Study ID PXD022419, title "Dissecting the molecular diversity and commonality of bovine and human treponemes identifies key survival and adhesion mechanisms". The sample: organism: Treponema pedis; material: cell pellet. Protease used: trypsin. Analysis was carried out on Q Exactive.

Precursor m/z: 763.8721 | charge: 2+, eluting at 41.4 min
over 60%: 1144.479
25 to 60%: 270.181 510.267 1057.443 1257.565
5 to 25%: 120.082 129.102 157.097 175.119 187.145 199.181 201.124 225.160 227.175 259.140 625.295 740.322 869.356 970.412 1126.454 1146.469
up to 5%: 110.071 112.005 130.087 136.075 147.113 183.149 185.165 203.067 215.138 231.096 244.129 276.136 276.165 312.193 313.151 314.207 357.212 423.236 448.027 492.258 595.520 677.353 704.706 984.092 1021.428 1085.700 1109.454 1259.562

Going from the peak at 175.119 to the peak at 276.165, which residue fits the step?
Delta = 101.046; match: threonine (T) (residue mass 101.048).

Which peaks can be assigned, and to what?
1144.479 y10
270.181 b3
1257.565 y11
1057.443 y9
510.267 y4
129.102 a2
625.295 y5
157.097 b2
199.181 int. II-28
970.412 y8
740.322 y6
175.119 y1
120.082 immonium F
227.175 int. II
259.140 y2-17
201.124 int. IS
276.165 y2
314.207 int. IIS
492.258 y4-18
231.096 int. TE
203.067 int. DS
423.236 y3

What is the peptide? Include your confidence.
GVIISSTEDDSFTR, 99%